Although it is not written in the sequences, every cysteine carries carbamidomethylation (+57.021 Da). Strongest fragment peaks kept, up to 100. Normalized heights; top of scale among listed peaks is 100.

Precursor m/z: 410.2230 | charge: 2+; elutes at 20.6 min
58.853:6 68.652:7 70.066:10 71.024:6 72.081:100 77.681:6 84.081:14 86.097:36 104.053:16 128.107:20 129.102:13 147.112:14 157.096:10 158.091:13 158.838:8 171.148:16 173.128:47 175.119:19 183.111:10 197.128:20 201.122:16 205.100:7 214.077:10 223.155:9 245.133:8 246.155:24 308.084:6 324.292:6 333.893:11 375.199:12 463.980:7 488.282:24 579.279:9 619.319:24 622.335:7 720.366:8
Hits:
* VTMIEAR | firm
Precursor mass error: -0.7 ppm; Explained intensity: 62%; Cleavages seen: 6 of 6; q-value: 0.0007; Order not fixed by the main ion series: none
Annotated peaks:
175.12: y(1)
246.16: y(2)
375.20: y(3)
488.28: y(4)
619.32: y(5)
720.37: y(6)
201.12: b(2)
158.09: y(1)-NH3
183.11: b(2)-H2O
173.13: a(2)
245.13: internal-MI
72.08: imm(V)
86.10: imm(L/I)
104.05: imm(M)

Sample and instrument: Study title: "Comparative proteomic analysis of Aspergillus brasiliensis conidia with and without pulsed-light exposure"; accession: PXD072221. The sample analysed here came from Aspergillus brasiliensis CBS 101740. The sample: strain: CBS 101740; material: conidia; treatment: untreated control; dose: 0 J/cm2. Proteolysis was carried out with trypsin. Spectra from Q Exactive HF.